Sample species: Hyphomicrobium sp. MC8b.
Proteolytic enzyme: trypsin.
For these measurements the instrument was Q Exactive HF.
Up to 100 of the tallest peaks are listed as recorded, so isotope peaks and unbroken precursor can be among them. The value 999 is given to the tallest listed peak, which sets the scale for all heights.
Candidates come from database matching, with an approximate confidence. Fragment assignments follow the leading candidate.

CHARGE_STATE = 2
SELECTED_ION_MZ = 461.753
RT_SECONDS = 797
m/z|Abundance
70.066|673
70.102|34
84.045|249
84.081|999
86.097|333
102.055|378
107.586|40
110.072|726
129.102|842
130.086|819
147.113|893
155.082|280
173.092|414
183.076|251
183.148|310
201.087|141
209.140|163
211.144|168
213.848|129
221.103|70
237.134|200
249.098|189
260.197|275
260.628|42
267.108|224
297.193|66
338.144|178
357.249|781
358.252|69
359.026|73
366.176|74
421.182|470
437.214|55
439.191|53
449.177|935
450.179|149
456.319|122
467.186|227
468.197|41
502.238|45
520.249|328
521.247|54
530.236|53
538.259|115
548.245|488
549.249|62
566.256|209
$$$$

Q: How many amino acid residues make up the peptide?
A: 8 residues in total.

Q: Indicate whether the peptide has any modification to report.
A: No, nothing to report.

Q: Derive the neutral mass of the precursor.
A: 921.491 Da, from (m/z − 1.00728) × 2.

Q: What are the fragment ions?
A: 84.081: immonium K-NH3; 449.177: b4-H2O; 147.113: y1; 129.102: y1-H2O; 130.086: y1-NH3; 357.249: y3; 110.072: immonium H; 70.066: immonium P; 548.245: b5-H2O; 173.092: a2; 102.055: a1; 86.097: immonium L/I; 183.148: int(PL-CO); 260.197: y2; 183.076: b2-H2O; 84.045: immonium E-H2O; 467.186: b4; 267.108: int(EH); 566.256: b5; 237.134: int(HV); 249.098: int(EH-H2O); 338.144: int(AEH); 211.144: int(PL); 209.140: int(HV-CO); 450.179: b4-H2O 13C; 201.087: b2; 456.319: y4; 538.259: a5; 366.176: int(EHV); 358.252: y3 13C; 297.193: y5^2; 549.249: b5-H2O 13C; 437.214: int(AEHV); 439.191: a4

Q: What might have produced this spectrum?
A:
  EAEHVPLK (99%)

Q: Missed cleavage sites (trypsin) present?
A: No, none.

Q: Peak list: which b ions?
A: b2, b4 and b5.

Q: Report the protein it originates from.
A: Uncharacterized protein (HYPDE_35703, N0B954, Hyphomicrobium denitrificans), residues 25 to 32.

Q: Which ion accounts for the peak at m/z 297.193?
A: m/z 297.193, ion y5^2, the last 5 residues (HVPLK), charge 2+.